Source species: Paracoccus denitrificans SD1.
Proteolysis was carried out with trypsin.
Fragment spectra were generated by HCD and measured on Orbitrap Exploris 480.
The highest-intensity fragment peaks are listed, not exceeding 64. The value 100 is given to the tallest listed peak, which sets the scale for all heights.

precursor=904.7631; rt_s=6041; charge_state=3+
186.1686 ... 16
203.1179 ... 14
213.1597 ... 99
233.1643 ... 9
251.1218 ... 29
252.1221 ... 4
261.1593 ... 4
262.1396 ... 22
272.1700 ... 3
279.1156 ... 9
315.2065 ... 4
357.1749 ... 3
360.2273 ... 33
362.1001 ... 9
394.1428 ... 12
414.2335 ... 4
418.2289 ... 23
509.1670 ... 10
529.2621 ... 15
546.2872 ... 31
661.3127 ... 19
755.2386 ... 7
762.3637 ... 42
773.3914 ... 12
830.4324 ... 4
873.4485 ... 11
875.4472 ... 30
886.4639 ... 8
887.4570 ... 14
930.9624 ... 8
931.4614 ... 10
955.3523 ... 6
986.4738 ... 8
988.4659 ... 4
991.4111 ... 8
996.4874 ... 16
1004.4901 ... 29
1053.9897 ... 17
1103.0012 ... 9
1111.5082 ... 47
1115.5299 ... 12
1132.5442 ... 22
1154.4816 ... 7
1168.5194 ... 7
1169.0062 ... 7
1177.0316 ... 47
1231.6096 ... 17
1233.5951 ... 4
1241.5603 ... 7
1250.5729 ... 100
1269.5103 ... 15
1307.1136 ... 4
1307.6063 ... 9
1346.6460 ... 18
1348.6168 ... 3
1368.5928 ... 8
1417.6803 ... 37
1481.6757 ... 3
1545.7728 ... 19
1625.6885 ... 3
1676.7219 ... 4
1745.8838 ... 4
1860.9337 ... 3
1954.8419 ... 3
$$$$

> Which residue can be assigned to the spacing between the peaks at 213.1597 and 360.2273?
Gap: 147.0676 | Match: phenylalanine (F) | Residue mass: 147.0684

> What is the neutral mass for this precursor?
The neutral mass is 2711.267 Da, from (m/z − 1.00728) × 3.

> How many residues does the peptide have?
24 amino acid residues.

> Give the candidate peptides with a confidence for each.
VIFMDDMDSLKADVQELTDQGVDK, almost certain, 99%

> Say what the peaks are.
b2 = 213.1597, int(IF-CO) = 233.1643, int(FM-CO) = 251.1218, int(IF) = 261.1593, y2 = 262.1396, int(FM) = 279.1156, int(VQE) = 357.1749, b3 = 360.2273, int(MDD) = 362.1001, int(FMD) = 394.1428, int(KADV) = 414.2335, y4 = 418.2289, int(FMDD) = 509.1670, y5-NH3 = 529.2621, y5 = 546.2872, y6 = 661.3127, y7 = 762.3637, y14²⁺ = 773.3914, y16²⁺ = 873.4485, y8 = 875.4472, y17²⁺ = 930.9624, y17²⁺ M+1 = 931.4614, y9-H2O = 986.4738, y18²⁺ = 996.4874, y9 = 1004.4901, y19²⁺ = 1053.9897, y20-NH3²⁺ = 1103.0012, y20²⁺ = 1111.5082, y10-NH3 = 1115.5299, y10 = 1132.5442, y21-NH3²⁺ = 1168.5194, y21²⁺ = 1177.0316, y11 = 1231.6096, y22-H2O²⁺ = 1241.5603, y22²⁺ = 1250.5729, y23²⁺ = 1307.1136, y23²⁺ M+1 = 1307.6063, y12 = 1346.6460, b12-H2O = 1348.6168, y13 = 1417.6803, b13 = 1481.6757, y14 = 1545.7728, y16 = 1745.8838, y17 = 1860.9337

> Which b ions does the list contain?
b2, b3 and b13.

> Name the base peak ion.
The signal at m/z 1250.5729 corresponds to y22²⁺, namely the last 22 residues (FMDDMDSLKADVQELTDQGVDK), charge 2+.

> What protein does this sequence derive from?
5'-Nucleotidase domain protein (Pden_2882, A1B622), residues 192 to 215.